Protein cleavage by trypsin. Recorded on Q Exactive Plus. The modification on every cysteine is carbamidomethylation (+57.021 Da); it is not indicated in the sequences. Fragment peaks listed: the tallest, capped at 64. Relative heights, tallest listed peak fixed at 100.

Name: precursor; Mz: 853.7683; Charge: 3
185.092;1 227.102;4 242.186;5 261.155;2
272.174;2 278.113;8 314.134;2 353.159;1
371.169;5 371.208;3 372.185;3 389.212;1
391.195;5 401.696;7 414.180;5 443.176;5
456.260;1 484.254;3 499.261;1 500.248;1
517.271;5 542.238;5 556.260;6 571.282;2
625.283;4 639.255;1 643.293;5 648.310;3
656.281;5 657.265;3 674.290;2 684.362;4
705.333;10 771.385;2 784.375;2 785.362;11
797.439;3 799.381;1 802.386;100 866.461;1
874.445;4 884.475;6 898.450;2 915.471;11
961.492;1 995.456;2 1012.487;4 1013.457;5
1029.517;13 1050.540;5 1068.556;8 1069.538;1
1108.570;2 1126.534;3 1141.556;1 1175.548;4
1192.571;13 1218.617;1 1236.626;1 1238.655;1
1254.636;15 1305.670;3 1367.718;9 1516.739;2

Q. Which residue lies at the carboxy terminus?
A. K, lysine.

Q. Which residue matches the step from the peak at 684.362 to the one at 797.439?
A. Gap of 113.077 observed, consistent with residue mass 113.084 for leucine or isoleucine (L/I).

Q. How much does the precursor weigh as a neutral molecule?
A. M = (m/z − 1.00728) × 3 = 2558.283 Da.

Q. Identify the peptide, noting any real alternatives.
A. LKPESELSPSWIYNLPGMQQNK (prob. 0.99)

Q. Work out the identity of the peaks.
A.
  185.092 int. SP
  227.102 int. PE
  242.186 b(2)
  261.155 y(2)
  278.113 int. YN
  314.134 int. PES
  353.159 int. PSW-H2O
  371.169 int. PSW
  372.185 y(3)-NH3
  389.212 y(3)
  391.195 int. IYN
  401.696 y(7)(2+)
  414.180 int. PGMQ
  443.176 int. PESE
  484.254 int. PSWI
  499.261 y(4)-H2O
  500.248 y(4)-NH3
  517.271 y(4)
  542.238 int. PGMQQ
  556.260 int. PESEL
  643.293 int. PESELS
  648.310 y(5)
  656.281 int. PGMQQN
  684.362 b(6)
  705.333 y(6)
  785.362 y(7)-NH3
  797.439 b(7)
  802.386 y(7)
  866.461 b(8)-H2O
  884.475 b(8)
  898.450 y(8)-NH3
  915.471 y(8)
  1012.487 y(9)-NH3
  1029.517 y(9)
  1050.540 b(10)-H2O
  1068.556 b(10)
  1141.556 b(20)-NH3(2+)
  1175.548 y(10)-NH3
  1192.571 y(10)
  1236.626 b(11)-H2O
  1254.636 b(11)
  1305.670 y(11)
  1367.718 b(12)

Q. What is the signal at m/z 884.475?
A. m/z 884.475 is assigned as b(8), that is, the first 8 residues (LKPESELS), charge 1+.

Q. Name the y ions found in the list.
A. y2, y3, y4, y5, y6, y7, y8, y9, y10 and y11.